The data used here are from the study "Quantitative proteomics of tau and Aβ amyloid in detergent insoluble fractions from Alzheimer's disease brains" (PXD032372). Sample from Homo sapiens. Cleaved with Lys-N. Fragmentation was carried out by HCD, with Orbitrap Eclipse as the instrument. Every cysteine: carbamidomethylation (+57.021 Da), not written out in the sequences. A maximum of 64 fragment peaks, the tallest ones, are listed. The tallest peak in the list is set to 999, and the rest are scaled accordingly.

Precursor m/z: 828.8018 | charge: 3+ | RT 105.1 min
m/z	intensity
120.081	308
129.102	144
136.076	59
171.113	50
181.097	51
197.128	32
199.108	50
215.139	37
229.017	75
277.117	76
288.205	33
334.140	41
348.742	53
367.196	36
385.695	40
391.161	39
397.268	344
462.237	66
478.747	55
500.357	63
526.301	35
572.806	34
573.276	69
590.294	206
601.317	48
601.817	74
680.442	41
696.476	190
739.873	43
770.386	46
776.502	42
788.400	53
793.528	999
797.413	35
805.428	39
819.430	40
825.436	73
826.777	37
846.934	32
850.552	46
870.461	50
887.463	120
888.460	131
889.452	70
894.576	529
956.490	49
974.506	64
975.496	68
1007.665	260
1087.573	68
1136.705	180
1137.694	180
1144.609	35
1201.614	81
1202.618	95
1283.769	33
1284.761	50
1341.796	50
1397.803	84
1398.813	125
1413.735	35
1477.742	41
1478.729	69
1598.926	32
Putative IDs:
* KM(ox)SVQPTVSLGGFEITPPVVLRL, 99%
Molecular formula: C113H190N28O32S
Calculated monoisotopic mass: 2483.3822 Da
Intensity explained: 80%
Backbone bonds with an ion: 15 of 22
Protein match: Nucleophosmin (NPM1, P06748)
Order not shown by the fragments: K1-V4, P6-T7, P18-V19, V20-L21, R22-L23
Peak labels:
mz,ion
288.205,y(2)
500.357,y(4)
696.476,y(6)
348.742,y(6)++
793.528,y(7)
397.268,y(7)++
894.576,y(8)
1007.665,y(9)
1136.705,y(10)
1283.769,y(11)
1397.803,y(13)
462.237,b(4)
590.294,b(5)
788.400,b(7)
887.463,b(8)
974.506,b(9)
1087.573,b(10)
1144.609,b(11)
572.806,b(11)++
1201.614,b(12)
601.317,b(12)++
1477.742,b(14)
776.502,y(7)-NH3
526.301,b(5)-CH4SO
573.276,b(5)-NH3
770.386,b(7)-H2O
385.695,b(7)-H2O++
956.490,b(9)-H2O
478.747,b(9)-H2O++
1413.735,b(14)-CH4SO
171.113,int LG
181.097,int PT-H2O
197.128,int PV
199.108,int PT
215.139,int IT
277.117,int FE
334.140,int GFE
391.161,int GGFE
120.081,immonium F
888.460,b(8) iso1
1202.618,b(12) iso1
1284.761,y(11) iso1
1398.813,y(13) iso1